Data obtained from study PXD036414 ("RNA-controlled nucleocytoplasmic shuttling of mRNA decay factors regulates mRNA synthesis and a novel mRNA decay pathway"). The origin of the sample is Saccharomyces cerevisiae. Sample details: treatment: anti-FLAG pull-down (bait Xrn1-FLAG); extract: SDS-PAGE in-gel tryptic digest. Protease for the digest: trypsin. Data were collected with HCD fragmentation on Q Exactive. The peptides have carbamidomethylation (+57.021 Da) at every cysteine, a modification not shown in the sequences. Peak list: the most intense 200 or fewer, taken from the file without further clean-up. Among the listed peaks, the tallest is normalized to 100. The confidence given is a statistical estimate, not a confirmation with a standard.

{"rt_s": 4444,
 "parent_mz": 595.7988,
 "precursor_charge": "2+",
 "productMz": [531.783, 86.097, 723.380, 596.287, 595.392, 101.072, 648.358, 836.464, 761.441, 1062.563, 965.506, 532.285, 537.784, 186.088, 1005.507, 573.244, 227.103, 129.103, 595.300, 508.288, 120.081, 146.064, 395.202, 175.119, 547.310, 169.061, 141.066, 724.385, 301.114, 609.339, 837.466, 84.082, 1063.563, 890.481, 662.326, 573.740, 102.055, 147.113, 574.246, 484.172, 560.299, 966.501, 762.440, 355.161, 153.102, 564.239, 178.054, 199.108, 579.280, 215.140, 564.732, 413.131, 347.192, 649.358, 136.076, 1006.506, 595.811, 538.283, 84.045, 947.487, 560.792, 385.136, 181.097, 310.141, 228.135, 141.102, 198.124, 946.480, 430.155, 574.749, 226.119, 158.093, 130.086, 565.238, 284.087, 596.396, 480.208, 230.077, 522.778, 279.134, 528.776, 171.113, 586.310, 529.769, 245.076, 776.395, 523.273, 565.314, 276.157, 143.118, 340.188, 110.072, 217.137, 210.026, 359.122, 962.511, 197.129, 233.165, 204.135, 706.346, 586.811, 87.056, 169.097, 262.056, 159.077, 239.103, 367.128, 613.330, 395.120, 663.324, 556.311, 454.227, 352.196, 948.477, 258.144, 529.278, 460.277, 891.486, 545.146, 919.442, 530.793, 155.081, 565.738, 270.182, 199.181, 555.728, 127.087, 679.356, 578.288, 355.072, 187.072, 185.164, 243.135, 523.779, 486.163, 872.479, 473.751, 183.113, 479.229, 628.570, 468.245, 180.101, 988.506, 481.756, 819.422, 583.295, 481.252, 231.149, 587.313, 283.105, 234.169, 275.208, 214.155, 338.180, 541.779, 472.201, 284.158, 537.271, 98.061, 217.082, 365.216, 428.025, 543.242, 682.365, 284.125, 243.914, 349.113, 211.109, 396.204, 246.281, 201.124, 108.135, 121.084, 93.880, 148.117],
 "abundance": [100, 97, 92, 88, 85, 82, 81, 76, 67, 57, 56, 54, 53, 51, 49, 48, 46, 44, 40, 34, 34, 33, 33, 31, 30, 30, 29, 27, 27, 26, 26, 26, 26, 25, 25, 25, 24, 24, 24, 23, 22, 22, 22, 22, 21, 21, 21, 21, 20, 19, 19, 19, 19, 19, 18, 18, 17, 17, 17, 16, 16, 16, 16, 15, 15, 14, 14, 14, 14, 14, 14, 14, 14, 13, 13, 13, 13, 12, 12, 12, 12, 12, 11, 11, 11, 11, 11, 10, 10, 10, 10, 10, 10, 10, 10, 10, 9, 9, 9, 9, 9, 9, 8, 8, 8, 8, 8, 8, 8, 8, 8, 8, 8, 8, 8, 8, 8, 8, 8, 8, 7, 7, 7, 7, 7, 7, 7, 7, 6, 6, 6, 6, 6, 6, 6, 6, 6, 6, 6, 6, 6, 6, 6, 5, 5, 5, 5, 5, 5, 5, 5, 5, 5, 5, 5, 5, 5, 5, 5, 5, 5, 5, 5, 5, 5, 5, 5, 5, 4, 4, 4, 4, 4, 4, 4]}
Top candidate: ANDELTSLAEK
Confidence: confident, 99%
PTMs: none
Calculated monoisotopic mass: 1189.5826 Da
Mass error: +0.3 ppm
Share of listed intensity explained: 26%
Bond coverage: 9 of 10
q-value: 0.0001
Source protein: ATP-dependent rRNA helicase RRP3 (RRP3, P38712)
Residues: 12-22
Precursor neutral mass: 1189.583 Da
Residues whose order the peaks leave open: A1-N2
Explained peaks:
84.045 imm E-H2O
84.082 imm K-NH3
86.097 imm L/I
87.056 imm N
102.055 imm E
129.103 y1-H2O
130.086 y1-NH3
147.113 y1
148.117 y1 isotope
158.093 a2
169.061 b2-NH3
186.088 b2
258.144 y2-H2O
276.157 y2
283.105 b3-H2O
284.087 b3-NH3
301.114 b3
347.192 y3
359.122 internal NDE
413.131 b4-NH3
430.155 b4
460.277 y4
472.201 internal NDEL
543.242 b5
547.310 y5
648.358 y6
649.358 y6 isotope
761.441 y7
762.440 y7 isotope
872.479 y8-H2O
890.481 y8
891.486 y8 isotope
1005.507 y9
1006.506 y9 isotope